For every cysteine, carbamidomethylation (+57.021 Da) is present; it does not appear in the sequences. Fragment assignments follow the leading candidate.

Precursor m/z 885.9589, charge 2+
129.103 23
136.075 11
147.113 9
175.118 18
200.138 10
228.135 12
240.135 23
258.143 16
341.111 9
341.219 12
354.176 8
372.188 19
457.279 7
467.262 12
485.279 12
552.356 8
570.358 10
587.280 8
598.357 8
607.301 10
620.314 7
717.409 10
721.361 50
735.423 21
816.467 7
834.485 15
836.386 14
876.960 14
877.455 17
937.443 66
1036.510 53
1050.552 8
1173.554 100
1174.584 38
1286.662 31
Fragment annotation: 175.118 -> y1 +R | 620.314 -> y6 | 721.361 -> y7 +T | 836.386 -> y8 +D | 937.443 -> y9 +T | 1036.510 -> y10 +V | 1173.554 -> y11 +H | 587.280 -> y11(2+) | 1286.662 -> y12 +L | 258.143 -> b2 +EK | 372.188 -> b3 +N | 485.279 -> b4 +L | 598.357 -> b5 +L | 735.423 -> b6 +H | 834.485 -> b7 +V | 1050.552 -> b9 +TD | 240.135 -> b2-18 | 354.176 -> b3-18 | 467.262 -> b4-18 | 717.409 -> b6-18 | 816.467 -> b7-18 | 457.279 -> a4 | 570.358 -> a5 | 876.960 -> prec-18(2+) | 877.455 -> prec-17(2+) | 200.138 -> NL-28 internal | 228.135 -> NL internal | 341.219 -> NLL internal
Proposed peptide: EKNLLHVTDTGVGMTR
Estimated confidence: 99%
Mods: none | Chemical formula: C74H127N23O25S | Precursor mass error: -3.5 ppm | Intensity explained: 85% | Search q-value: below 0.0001 | From protein: Endoplasmin (Hsp90b1, Q66HD0) | Precursor neutral mass: 1769.903 Da | Order taken from the database: E1-K2, G11-T15

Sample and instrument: Derived from Rattus norvegicus. The digest was prepared with trypsin. Tandem mass spectra were obtained on Q Exactive.